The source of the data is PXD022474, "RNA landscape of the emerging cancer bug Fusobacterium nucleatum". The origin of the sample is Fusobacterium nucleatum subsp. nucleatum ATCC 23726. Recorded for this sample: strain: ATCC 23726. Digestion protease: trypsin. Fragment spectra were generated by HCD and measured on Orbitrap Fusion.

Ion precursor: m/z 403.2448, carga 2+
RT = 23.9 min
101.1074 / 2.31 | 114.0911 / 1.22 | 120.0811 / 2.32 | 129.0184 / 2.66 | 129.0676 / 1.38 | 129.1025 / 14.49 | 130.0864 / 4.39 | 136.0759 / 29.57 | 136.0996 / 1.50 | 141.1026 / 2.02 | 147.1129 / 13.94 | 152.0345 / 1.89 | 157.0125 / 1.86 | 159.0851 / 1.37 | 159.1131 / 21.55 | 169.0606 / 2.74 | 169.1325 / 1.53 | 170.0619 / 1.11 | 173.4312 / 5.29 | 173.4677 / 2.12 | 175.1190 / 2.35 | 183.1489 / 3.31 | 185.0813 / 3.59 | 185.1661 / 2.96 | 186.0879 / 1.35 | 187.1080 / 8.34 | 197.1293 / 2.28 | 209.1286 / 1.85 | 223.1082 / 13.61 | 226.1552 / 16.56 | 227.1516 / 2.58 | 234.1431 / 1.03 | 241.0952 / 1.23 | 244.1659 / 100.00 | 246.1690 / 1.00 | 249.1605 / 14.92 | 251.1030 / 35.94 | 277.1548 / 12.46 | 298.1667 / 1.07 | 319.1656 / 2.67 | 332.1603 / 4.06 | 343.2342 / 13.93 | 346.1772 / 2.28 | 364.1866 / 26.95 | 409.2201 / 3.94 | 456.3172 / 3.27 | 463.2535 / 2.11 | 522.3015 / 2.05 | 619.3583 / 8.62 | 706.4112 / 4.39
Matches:
  VSYIVPK - firm, 99%
Modifications: none | Chemical formula: C39H64N8O10 | Calculated monoisotopic mass: 804.4745 Da | Protein: TonB-dependent receptor plug domain protein (HMPREF0397_0113, D5RA78) | Protein positions: 528-534 | Organism: Fusobacterium nucleatum | Observed mass: 804.475 Da | Residues whose order the peaks leave open: none
Peak identities: y1+ = 147.1129, y2+ = 244.1659, y3+ = 343.2342, y4+ = 456.3172, y6+ = 706.4112, b2+ = 187.1080, b4+ = 463.2535, y1-H2O+ = 129.1025, y1-NH3+ = 130.0864, y2-H2O+ = 226.1552, b3-H2O+ = 332.1603, a2+ = 159.1131, int VP-CO = 169.1325, int VP = 197.1293, int SY-CO = 223.1082, int YI-CO = 249.1605, int SY = 251.1030, int YI = 277.1548, int SYI-H2O = 346.1772, int SYI = 364.1866, immonium K = 101.1074, immonium Y = 136.0759